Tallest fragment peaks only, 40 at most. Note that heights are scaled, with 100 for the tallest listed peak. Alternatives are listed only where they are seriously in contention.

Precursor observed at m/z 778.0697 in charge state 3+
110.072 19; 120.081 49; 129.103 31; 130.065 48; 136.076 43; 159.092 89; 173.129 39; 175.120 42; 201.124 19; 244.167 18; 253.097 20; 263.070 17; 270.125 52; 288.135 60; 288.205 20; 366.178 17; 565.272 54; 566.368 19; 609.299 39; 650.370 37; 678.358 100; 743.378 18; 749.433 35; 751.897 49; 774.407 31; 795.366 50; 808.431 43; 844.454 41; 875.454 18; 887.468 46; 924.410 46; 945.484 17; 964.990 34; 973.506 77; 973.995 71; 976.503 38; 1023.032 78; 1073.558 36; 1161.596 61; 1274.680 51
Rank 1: WTVGDSAIEVINATTGKDELGR 0.99
Modifications: none; Elemental formula: C100H162N28O36; Calculated monoisotopic mass: 2331.1707 Da; Matched intensity: 59%; Bond coverage: 12 of 21; Species: Homo sapiens; Stretches of unproven order: G4-D5, S6-A7, E9-V10, N12-A13, G16-G21
What each peak is:
159.09  W immonium
173.13  int TV-CO
175.12  y1
201.12  int TV
270.13  b2-H2O
288.14  b2
678.36  y13-H2O^2+
743.38  y14-NH3^2+
751.90  y14^2+
774.41  y7
808.43  y15^2+
875.45  y8
887.47  y17^2+
964.99  y19-NH3^2+
973.51  y19^2+
976.50  y9
1023.03  y20^2+
1073.56  y21^2+
1161.60  y11
1274.68  y12

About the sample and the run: Organism: Homo sapiens. Fragmentation: HCD.